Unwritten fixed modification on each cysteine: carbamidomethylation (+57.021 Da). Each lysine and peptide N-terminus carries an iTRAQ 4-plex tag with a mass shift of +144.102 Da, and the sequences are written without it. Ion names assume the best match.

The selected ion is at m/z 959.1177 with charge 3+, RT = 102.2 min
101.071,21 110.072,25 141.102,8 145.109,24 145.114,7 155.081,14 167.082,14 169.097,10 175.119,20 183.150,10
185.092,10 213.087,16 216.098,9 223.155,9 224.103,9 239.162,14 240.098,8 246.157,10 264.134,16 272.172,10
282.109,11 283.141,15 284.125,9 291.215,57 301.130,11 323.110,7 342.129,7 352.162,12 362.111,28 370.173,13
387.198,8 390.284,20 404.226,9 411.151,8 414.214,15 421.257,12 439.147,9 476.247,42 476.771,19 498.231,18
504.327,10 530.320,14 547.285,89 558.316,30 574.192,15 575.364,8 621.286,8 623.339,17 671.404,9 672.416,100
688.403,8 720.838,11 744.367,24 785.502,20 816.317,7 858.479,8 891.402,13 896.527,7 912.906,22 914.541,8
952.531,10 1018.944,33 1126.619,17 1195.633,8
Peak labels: 101.071: imm. Q, 145.109: tag ion, 246.157: b1, 283.141: int. PAN, 291.215: y1, 342.129: int. PDE, 362.111: int. PPS[Phospho], 370.173: int. PGSQ, 390.284: y2, 476.247: b3, 498.231: int. PGSQQ, 504.327: y3, 547.285: b4, 574.192: int. PPS[Phospho]PD, 575.364: y4, 672.416: y5, 744.367: y12^2+, 785.502: y6, 891.402: b7, 896.527: y7-H2O, 914.541: y7, 1126.619: y9
Leading candidate: TTEAPCSPGSQQPPS[Phospho]PDELPANVK - 95%
Modifications: phosphorylation on S15; Elemental formula: C113[13C]6H192N31[15N]2O45PS; Precursor mass error: -1.3 ppm; Matched intensity: 52%; Cleavages seen: 13 of 23; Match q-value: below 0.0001; Organism: Mus musculus; Order not fixed by the main ion series: T2-E3, P5-S7, P8-Q12, P13-S15, P16-D17

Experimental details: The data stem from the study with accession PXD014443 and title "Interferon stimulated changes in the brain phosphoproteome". Derived from Mus musculus. Sample details: material: primary astrocytes; extract: singly phosphorylated peptides; fraction: 2. Digest: trypsin. These spectra were measured on Q Exactive.